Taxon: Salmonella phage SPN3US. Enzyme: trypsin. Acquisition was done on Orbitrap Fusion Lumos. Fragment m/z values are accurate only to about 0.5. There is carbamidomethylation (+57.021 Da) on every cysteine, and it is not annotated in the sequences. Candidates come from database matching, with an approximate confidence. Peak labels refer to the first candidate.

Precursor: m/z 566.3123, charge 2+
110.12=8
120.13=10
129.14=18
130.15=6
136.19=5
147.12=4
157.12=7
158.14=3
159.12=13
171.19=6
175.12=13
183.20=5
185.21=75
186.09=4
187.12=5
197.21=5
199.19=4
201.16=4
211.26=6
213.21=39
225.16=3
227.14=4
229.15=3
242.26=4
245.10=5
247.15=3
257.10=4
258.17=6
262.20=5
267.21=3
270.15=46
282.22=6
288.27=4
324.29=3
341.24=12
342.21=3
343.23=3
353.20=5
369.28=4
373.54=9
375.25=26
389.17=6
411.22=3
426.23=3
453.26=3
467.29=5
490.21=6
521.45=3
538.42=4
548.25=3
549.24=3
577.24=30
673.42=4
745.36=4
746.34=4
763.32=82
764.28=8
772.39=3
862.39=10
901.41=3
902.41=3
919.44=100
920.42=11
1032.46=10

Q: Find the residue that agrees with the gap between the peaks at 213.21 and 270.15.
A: Observed 56.94, residue mass 57.02, matched to glycine (G).

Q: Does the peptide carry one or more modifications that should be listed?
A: None to report.

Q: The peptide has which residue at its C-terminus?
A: That is arginine (R).

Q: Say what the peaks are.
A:
175.12: y1
262.20: y2
375.25: y3
490.21: y4
577.24: y5
763.32: y6
862.39: y7
919.44: y8
1032.46: y9
213.21: b2
270.15: b3
369.28: b4
157.12: y1-H2O
245.10: y2-NH3
745.36: y6-H2O
901.41: y8-H2O
185.21: a2
341.24: a4
159.12: W immonium
764.28: y6 13C
920.42: y8 13C

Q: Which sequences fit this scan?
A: VLGVWSDLSR
Confidence: 99%

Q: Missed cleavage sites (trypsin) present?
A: No site was missed.

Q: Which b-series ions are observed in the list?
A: b2, b3 and b4.

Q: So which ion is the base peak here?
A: The peak at m/z 919.44 comes from y8, that is, the last 8 residues (GVWSDLSR), charge 1+.

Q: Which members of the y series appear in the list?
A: y1, y2, y3, y4, y5, y6, y7, y8 and y9.